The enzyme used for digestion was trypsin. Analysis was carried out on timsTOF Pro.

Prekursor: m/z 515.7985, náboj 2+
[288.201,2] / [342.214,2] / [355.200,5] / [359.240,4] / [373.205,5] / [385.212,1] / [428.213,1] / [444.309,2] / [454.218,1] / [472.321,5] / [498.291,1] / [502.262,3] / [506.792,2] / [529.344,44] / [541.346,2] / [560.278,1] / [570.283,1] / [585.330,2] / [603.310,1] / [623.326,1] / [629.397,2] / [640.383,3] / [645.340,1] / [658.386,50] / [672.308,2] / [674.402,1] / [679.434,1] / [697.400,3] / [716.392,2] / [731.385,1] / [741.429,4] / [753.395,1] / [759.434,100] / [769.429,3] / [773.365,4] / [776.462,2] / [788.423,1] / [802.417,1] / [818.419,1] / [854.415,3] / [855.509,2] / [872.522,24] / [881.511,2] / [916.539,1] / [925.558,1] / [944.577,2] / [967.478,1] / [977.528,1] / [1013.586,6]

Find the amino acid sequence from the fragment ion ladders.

Given a precursor m/z of 515.7985 and a charge of 2+, the neutral mass equals 1029.582 Da.

With water plus a proton (19.018) as the starting point, the y ladder from the C-terminus reads:
y2 288.201: +269.183 = a gap that could be L/I + R
y3 359.240: +71.039 = A
y4 472.321: +113.081 = L/I
y5 529.344: +57.023 = G
y6 658.386: +129.042 = E
y7 759.434: +101.048 = T
y8 872.522: +113.088 = L/I
How far from the last y ion to MH+? 158.07 = a gap that could be A + S, or G + T

What the steps support is <gap 158.07>LTEGLA<gap 269.183>; they leave the rest open. L stands for leucine or isoleucine, which have the same mass.

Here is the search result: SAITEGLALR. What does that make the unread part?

158.07 = SA (calculated 158.069)
269.183 = LR (calculated 269.185)
Total: 1029.582 Da calculated, 1029.582 Da from the precursor.

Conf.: 0.99
Peak assignments:
y2 288.201
y3-NH3 342.214
b4-H2O 355.200
y3 359.240
b4 373.205
y4 472.321
p-H2O²⁺ 506.792
y5 529.344
y6-H2O 640.383
y6 658.386
y7-H2O 741.429
y7 759.434
y8 872.522
y9-H2O 925.558